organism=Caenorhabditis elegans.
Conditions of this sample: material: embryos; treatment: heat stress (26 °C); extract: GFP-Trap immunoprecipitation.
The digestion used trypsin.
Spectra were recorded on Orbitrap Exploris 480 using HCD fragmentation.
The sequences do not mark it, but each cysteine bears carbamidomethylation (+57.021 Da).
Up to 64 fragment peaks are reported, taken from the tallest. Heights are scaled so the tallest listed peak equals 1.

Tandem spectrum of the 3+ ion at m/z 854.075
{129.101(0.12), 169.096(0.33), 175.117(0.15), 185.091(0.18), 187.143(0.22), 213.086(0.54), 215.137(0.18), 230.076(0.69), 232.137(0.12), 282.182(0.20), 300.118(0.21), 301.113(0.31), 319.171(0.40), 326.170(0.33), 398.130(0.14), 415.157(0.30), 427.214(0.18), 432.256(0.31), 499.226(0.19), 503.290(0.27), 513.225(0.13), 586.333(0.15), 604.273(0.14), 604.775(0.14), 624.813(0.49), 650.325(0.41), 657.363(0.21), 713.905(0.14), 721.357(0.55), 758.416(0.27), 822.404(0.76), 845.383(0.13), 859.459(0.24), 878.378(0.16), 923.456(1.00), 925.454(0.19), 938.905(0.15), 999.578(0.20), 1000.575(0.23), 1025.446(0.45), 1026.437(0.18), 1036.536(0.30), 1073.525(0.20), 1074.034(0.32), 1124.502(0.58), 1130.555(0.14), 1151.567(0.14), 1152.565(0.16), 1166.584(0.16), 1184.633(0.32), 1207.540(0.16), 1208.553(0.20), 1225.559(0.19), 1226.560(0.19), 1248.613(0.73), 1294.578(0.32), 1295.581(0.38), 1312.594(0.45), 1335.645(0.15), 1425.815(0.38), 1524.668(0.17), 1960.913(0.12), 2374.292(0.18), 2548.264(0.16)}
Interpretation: NDANPATHGFVTSPDITTAM(ox)AISGR
Estimated confidence: confident
Modified residues: oxidation on M20
Elemental formula: C107H170N32O39S
Backbone bonds with an ion: 19 of 24
Protein match: Probable aconitate hydratase, mitochondrial (aco-2, P34455)
Residues: 477-501
Organism: Caenorhabditis elegans
Neutral mass: 2559.203 Da
Order not fixed by the main ion series: N1-D2, P5-G9
Fragment ions: 923.456 y9, 822.404 y8, 1248.613 y12, 230.076 b2, 1124.502 b11, 721.357 y7, 213.086 int(PD), 624.813 y12^2, 1025.446 b10, 1312.594 b13, 650.325 y6, 319.171 y3, 1295.581 b13-NH3, 169.096 int(PA), 326.170 int(PDI), 1294.578 b13-H2O, 1074.034 y21^2 iso1, 432.256 y4, 301.113 b3, 1036.536 y10, 415.157 b4, 758.416 y8-CH4SO, 503.290 y5, 859.459 y9-CH4SO, 187.143 int(IT-CO), 657.363 y7-CH4SO, 300.118 int(SPD), 1208.553 b12-NH3, 1073.525 y21^2, 1226.560 b12 iso1, 1225.559 b12, 215.137 int(IT), 185.091 int(SP), 427.214 int(PDIT), 1524.668 b15, 878.378 b9, 1207.540 b12-H2O, 1152.565 y11 iso1, 175.117 y1, 1335.645 y13, 1130.555 y22^2, 1151.567 y11, 604.775 b12-NH3^2, 398.130 b4-NH3, 604.273 b12-H2O^2, 513.225 b10^2, 232.137 y2, 1960.913 y19-NH3